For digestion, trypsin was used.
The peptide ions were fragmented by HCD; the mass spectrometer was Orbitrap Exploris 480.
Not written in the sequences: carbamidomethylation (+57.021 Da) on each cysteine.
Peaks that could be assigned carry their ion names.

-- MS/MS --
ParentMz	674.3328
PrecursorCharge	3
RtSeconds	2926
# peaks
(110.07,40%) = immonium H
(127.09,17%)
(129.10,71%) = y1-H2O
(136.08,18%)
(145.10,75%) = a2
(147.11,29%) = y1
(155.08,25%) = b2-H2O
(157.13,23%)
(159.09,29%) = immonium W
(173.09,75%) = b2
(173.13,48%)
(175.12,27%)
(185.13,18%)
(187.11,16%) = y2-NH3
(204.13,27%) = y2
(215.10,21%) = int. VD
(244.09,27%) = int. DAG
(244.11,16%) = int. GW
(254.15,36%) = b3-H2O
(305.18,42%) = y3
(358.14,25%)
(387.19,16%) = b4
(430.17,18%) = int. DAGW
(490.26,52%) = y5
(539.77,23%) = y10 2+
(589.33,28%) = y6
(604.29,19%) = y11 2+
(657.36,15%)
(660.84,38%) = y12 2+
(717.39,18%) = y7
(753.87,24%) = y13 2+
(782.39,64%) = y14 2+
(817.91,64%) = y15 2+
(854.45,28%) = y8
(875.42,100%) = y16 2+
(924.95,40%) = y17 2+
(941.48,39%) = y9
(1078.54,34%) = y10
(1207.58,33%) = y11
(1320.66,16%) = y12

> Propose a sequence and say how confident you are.
ATVDAGWIEHSHQVGQTGK - 99%

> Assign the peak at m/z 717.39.
m/z 717.39 corresponds to y7, i.e. the last 7 residues (QVGQTGK), charge 1+.

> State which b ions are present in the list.
b2 and b4.

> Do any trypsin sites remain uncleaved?
Zero missed sites.